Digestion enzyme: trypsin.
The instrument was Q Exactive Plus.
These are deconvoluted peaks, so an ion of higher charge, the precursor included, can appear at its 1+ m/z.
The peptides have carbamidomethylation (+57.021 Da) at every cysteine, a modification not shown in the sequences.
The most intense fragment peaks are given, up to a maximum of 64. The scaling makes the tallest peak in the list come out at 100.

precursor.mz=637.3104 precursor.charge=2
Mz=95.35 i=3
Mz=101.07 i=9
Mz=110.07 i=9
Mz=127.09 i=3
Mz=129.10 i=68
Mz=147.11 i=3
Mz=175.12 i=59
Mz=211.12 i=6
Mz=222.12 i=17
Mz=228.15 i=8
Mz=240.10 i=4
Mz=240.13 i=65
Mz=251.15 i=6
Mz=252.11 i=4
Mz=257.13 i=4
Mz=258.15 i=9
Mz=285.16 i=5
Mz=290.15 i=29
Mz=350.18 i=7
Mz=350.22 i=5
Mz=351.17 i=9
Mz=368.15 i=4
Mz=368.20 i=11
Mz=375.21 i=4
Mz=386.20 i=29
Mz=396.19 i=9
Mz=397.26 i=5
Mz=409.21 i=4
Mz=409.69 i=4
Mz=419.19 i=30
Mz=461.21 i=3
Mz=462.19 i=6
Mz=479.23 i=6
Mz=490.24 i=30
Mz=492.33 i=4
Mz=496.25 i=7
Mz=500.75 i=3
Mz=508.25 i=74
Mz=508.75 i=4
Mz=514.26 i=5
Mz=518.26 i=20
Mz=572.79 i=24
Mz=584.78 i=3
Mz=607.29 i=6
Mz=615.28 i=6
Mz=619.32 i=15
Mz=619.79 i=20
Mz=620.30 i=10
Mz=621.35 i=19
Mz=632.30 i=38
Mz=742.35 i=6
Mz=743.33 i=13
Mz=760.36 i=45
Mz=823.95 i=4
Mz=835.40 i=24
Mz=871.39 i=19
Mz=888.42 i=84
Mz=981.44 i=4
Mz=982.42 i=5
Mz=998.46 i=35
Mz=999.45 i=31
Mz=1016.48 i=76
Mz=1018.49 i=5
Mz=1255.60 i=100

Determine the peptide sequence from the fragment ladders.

At charge 2+, a precursor m/z of 637.3104 gives a neutral mass of 1272.606 Da.

y-ion series, C-terminus onward, starting at 19.018 (water plus a proton):
y1 175.12: +156.10 = R
y2 290.15: +115.03 = D
y3 419.19: +129.04 = E
y4 518.26: +99.07 = V
y5 632.30: +114.04 = N
y6 760.36: +128.06 = Q
y7 888.42: +128.06 = Q
y8 1016.48: +128.06 = Q
Last y ion to MH+: 257.13 = a gap, perhaps A + W, or E + K, or R + T

b ions in order from the N-terminus, measured from a proton (1.007):
b2 258.15: +257.14 = a gap, perhaps E + K, or R + T
b3 386.20: +128.05 = Q
b4 514.26: +128.06 = Q

Result: {257.14}QQQNVEDR, incomplete where a mass is shown.

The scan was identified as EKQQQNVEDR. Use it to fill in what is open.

Gap 257.14 -> EK (257.138)
Calculated mass 1272.606 Da; observed 1272.606 Da.

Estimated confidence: almost certain
Fragment ions: 888.42 -> y7; 1016.48 -> y8; 240.13 -> b2-H2O; 175.12 -> y1; 760.36 -> y6; 632.30 -> y5; 998.46 -> y8-H2O; 999.45 -> y8-NH3; 419.19 -> y3; 290.15 -> y2; 386.20 -> b3; 572.79 -> y9²⁺; 518.26 -> y4; 871.39 -> y7-NH3; 743.33 -> y6-NH3; 368.20 -> b3-H2O; 258.15 -> b2; 101.07 -> imm. Q; 496.25 -> b4-H2O; 742.35 -> y6-H2O; 514.26 -> b4; 257.13 -> QQ internal; 508.75 -> y8²⁺